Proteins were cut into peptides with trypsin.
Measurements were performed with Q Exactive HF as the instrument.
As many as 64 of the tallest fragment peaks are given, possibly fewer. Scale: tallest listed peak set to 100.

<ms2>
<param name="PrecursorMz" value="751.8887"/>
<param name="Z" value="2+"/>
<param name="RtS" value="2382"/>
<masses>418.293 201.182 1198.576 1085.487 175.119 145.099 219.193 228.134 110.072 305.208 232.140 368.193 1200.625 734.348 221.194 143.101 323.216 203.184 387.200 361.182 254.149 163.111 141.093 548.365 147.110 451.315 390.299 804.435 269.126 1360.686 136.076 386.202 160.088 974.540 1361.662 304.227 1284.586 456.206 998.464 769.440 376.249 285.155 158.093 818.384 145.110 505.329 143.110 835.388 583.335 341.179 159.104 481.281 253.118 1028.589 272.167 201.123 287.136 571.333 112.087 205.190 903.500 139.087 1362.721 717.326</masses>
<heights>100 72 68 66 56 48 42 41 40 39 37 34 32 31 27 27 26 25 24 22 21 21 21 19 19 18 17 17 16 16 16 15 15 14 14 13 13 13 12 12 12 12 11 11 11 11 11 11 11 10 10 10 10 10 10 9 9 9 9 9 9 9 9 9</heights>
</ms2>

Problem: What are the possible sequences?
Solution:
1. (itraq8)-ISYTPFEEGR | 99%

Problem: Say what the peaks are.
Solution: 112.09 imm R-NH3; 136.08 imm Y; 158.09 y1-NH3; 175.12 y1; 232.14 y2; 361.18 y3; 390.30 a1; 418.29 b1; 505.33 b2; 717.33 y6-NH3; 734.35 y6; 769.44 b4; 835.39 y7; 998.46 y8; 1085.49 y9

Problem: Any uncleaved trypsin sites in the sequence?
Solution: The peptide contains none.

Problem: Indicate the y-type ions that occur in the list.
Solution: y1, y2, y3, y6, y7, y8 and y9.